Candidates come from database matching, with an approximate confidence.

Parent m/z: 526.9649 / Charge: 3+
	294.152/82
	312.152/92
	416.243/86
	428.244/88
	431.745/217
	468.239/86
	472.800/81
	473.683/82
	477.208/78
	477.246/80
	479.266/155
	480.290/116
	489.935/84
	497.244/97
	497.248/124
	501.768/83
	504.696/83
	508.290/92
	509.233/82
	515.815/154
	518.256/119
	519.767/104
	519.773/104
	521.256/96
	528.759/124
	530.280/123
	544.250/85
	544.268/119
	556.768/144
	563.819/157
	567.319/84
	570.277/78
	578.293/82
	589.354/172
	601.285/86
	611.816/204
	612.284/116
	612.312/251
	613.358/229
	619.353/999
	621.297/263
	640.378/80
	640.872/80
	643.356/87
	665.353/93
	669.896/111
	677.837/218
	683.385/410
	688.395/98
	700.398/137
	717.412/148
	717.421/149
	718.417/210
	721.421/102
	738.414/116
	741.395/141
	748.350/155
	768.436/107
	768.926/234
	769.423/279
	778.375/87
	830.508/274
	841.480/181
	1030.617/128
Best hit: NISSFSLLQNSLKK
Confidence: high
Formula: C70H119N19O22 | Explained intensity: 11% | Backbone bonds with an ion: 4 of 13 | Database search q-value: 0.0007 | Precursor neutral mass: 1577.873 Da | Order not shown by the fragments: N1-S4, S6-L7, Q9-K14
Ion assignments:
y9++: 515.815
y10++: 589.354
y6-NH3: 700.398
y6: 717.421
y7: 830.508
y9: 1030.617

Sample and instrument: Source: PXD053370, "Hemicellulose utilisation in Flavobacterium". The biological material was derived from Flavobacterium sp. F52. Sample details: material: whole cells; medium: minimal A medium with glucose. Enzyme: trypsin. Measured on Orbitrap Fusion.